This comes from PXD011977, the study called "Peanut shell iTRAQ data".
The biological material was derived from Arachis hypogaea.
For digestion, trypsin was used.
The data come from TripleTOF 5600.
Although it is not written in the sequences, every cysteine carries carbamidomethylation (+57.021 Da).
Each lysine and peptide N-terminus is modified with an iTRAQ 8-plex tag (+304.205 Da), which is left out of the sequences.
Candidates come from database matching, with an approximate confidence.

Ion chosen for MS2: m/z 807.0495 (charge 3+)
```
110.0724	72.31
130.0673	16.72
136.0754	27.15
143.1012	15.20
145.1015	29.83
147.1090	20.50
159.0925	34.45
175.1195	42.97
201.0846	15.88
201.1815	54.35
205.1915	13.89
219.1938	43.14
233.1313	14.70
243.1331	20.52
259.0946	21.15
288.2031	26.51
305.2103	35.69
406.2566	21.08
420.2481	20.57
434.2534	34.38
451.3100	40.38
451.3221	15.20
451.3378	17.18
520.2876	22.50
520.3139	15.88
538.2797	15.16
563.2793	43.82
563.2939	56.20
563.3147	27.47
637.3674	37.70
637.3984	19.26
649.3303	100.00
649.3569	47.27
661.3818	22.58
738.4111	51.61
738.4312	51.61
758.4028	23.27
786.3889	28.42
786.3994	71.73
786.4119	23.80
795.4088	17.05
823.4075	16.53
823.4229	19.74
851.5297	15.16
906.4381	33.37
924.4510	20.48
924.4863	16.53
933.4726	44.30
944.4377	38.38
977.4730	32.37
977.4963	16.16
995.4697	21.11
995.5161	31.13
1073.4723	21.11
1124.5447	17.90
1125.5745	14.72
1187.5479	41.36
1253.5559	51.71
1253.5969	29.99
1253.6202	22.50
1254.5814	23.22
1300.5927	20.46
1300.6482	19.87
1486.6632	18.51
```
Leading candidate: TNEHFWLNEGFTTYAER [0.99]
Mods: only the fixed ones; Precursor mass error: -11.6 ppm; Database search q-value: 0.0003; Measured neutral mass: 2418.127 Da
Fragment annotation:
175.12 → y1+
944.44 → y8+
1073.47 → y9+
1187.55 → y10+
1300.59 → y11+
1486.66 → y12+
406.26 → b1+
649.36 → b3+
786.40 → b4+
933.47 → b5+
758.40 → a4+
110.07 → Imm-H
136.08 → Imm-Y
159.09 → Imm-W
305.21 → tag ion